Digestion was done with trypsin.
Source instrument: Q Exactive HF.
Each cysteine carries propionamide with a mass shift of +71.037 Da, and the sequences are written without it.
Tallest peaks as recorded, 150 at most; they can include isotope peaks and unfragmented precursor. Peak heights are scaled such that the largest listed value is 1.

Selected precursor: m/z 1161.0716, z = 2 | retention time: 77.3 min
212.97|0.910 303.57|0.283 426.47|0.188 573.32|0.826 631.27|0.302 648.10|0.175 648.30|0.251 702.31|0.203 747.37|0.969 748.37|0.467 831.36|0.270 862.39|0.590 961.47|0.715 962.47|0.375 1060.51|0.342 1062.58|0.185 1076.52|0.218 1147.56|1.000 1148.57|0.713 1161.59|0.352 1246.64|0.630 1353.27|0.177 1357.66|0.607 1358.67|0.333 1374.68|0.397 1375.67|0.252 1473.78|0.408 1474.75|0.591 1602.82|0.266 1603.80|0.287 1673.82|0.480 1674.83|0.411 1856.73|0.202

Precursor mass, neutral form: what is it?
It comes to 2320.129 Da, via (m/z − 1.00728) × 2.

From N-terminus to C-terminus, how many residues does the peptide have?
Length: 21 residues.

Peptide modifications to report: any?
No modification to report.

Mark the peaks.
ion	m/z
y5	573.32
b6-NH3	631.27
b6	648.30
b7-NH3	702.31
y6	747.37
y6 iso1	748.37
b8-NH3	831.36
y7	862.39
y8	961.47
y8 iso1	962.47
y9	1060.51
y10	1147.56
y10 iso1	1148.57
y11	1246.64
y12-NH3	1357.66
y12-NH3 iso1	1358.67
y12	1374.68
y12 iso1	1375.67
y13	1473.78
y14	1602.82
y15	1673.82
y15 iso1	1674.83

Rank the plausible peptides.
GLTDNFAEVQVSVVDCPDLTK
Conf.: 99%
Close rivals: nothing close

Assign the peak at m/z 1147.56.
The signal at m/z 1147.56 is annotated y10: the last 10 residues (SVVDCPDLTK), charge 1+.

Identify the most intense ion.
The ion observed at m/z 1147.56 is y10. It represents the last 10 residues (SVVDCPDLTK), charge 1+.

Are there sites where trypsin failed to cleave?
Missed cleavages: none.

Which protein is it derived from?
Ester hydrolase C11orf54 homolog (Q2HJH3), residues 23 to 43 (shared; other genes: 1).